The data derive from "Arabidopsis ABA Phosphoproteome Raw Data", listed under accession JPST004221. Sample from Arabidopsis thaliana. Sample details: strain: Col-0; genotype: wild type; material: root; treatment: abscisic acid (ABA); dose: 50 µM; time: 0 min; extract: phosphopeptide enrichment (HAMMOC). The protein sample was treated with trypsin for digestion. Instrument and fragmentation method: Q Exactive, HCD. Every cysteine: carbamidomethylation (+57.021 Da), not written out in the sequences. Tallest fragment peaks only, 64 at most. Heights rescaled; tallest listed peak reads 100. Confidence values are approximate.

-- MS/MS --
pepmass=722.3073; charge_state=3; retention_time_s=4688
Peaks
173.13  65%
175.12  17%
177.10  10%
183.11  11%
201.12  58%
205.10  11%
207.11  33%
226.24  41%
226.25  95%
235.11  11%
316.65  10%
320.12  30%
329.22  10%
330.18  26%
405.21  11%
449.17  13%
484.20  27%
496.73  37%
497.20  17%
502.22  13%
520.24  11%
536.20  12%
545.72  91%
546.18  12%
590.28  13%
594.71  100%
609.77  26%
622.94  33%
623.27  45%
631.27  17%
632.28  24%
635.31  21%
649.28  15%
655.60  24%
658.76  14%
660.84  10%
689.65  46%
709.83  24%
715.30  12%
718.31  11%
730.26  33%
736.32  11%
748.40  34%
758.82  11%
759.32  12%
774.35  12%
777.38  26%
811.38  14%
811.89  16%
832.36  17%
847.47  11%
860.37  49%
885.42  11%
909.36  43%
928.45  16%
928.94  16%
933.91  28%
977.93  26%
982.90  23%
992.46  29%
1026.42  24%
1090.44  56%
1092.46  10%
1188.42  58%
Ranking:
- LSFGDESLKPPPS[Phospho]PGS[Phospho]M[Oxidation]SR: medium, 65%
- LSFGDESLKPPPS[Phospho]PGSM[Oxidation]S[Phospho]R: very low, 35%
Neutral mass: 2163.900 Da
Marked peaks, taking the likeliest candidate:
173.13 a2
175.12 y1
183.11 b2-H2O
201.12 b2
205.10 y3++
207.11 internal-SF-CO
235.11 internal-SF
316.65 y6-H3PO4++
320.12 internal-FGD
329.22 internal-SLK
330.18 b3-H2O
405.21 b4
449.17 internal-FGDE
497.20 y9-H3PO4++
520.24 b5
545.72 y10-H3PO4++
546.18 y9++
594.71 y10++
609.77 y11-H3PO4++
631.27 b6-H2O
632.28 y6-H3PO4
649.28 b6
655.60 y17+++
658.76 y11++
689.65 p-H3PO4+++
709.83 y13-H3PO4++
715.30 y12++
718.31 b7-H2O
730.26 y6
736.32 b7
758.82 y13++
759.32 y13++ isotope
774.35 y14-H3PO4++
860.37 y16-H3PO4++
909.36 y16++
933.91 y17-H3PO4++
982.90 y17++
1026.42 y18++
1090.44 y10-H3PO4
1188.42 y10